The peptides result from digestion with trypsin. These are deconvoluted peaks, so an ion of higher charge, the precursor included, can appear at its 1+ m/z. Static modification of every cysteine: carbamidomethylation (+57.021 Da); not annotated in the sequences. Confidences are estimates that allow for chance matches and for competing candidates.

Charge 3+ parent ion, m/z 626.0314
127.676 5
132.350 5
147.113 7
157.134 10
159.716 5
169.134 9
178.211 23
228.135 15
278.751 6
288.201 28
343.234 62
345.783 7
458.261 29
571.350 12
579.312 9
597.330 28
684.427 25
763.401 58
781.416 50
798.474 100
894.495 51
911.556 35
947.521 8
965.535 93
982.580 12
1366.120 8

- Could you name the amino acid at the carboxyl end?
  The residue is lysine (K).

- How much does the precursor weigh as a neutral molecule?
  1875.072 Da. Working: subtract the proton mass 1.00728 from the m/z, then multiply by 3.

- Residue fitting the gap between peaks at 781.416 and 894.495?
  For a gap of 113.079, the match is leucine or isoleucine (L/I), with residue mass 113.084.

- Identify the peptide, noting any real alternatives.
  IPTSPTPSLAINLLDPVK (prob. 0.95)

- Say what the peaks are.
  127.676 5 n/a
132.350 5 n/a
147.113 7 y1
157.134 10 n/a
159.716 5 n/a
169.134 9 n/a
178.211 23 n/a
228.135 15 internal-IN
278.751 6 n/a
288.201 28 n/a
343.234 62 y3
345.783 7 n/a
458.261 29 y4
571.350 12 y5
579.312 9 b6-18
597.330 28 b6
684.427 25 y6
763.401 58 b8-18
781.416 50 b8
798.474 100 y7
894.495 51 b9
911.556 35 y8
947.521 8 b10-18
965.535 93 b10
982.580 12 y9
1366.120 8 n/a

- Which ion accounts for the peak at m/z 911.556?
  m/z 911.556 represents y8, namely the last 8 residues (INLLDPVK), charge 1+.